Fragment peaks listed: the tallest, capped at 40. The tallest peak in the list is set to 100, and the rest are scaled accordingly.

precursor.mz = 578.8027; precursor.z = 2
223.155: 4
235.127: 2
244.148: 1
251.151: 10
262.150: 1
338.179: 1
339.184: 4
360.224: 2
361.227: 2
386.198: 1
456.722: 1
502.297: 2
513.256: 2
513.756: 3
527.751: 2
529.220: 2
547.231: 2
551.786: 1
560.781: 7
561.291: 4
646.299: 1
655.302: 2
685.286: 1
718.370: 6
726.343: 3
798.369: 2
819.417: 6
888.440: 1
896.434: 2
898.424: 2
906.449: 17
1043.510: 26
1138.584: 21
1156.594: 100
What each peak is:
  360.224 y3
  502.297 y5
  718.370 y7
  819.417 y8
  906.449 y9
  1043.510 y10
  251.151 b2
  338.179 b3
  655.302 b6
  726.343 b7
  896.434 b9
  888.440 y9-H2O
  513.256 y10-H2O++
  223.155 a2
  1156.594 precursor
Peptide candidates: {"LHSTSEAAVNK": "99%"}
PTMs: none
Monoisotopic mass: 1155.5884 Da
Backbone bonds with an ion: 8 of 10
Order taken from the database: S5-E6, N10-K11

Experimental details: Source species: Saccharomyces cerevisiae. Proteins were digested with trypsin.